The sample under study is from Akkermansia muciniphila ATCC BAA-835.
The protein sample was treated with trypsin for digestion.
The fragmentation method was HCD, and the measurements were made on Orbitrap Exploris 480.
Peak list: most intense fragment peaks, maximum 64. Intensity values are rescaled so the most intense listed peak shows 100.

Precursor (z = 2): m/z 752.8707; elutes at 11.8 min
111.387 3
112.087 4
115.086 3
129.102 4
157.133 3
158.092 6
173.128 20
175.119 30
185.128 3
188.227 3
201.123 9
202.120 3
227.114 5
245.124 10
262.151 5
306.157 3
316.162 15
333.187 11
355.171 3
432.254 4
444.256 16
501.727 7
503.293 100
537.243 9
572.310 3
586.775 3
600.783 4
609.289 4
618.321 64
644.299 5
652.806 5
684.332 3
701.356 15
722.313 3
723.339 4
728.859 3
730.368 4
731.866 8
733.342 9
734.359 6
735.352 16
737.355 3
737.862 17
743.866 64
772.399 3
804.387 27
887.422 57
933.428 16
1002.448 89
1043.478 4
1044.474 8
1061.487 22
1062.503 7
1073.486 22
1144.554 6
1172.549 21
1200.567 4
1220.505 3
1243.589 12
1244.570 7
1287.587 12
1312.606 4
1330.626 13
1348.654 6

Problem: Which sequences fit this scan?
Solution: SISRQEADDAVASR
How sure: confident, 99%

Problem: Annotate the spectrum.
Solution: 112.087 imm. R-NH3, 158.092 y1-NH3, 173.128 a2, 175.119 y1, 201.123 b2, 245.124 y2-NH3, 262.151 y2, 316.162 y3-NH3, 333.187 y3, 432.254 y4, 444.256 b4, 501.727 b9²⁺, 503.293 y5, 537.243 b10²⁺, 572.310 b5, 586.775 b11²⁺, 600.783 y11-NH3²⁺, 609.289 y11²⁺, 618.321 y6, 644.299 y12-NH3²⁺, 652.806 y12²⁺, 684.332 b6-NH3, 701.356 b6, 733.342 y7, 743.866 precursor-H2O²⁺, 772.399 b7, 804.387 y8, 887.422 b8, 933.428 y9, 1002.448 b9, 1043.478 y10-H2O, 1044.474 y10-NH3, 1061.487 y10, 1073.486 b10, 1144.554 a11, 1172.549 b11, 1200.567 y11-NH3, 1243.589 b12, 1287.587 y12-NH3, 1312.606 b13-H2O, 1330.626 b13

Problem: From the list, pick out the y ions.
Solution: y1, y2, y3, y4, y5, y6, y7, y8, y9, y10, y11 and y12.

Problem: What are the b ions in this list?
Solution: b2, b4, b5, b6, b7, b8, b9, b10, b11, b12 and b13.

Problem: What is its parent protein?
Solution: Secretion protein HlyD family protein (Amuc_1382, B2UKT3), residues 141 to 154.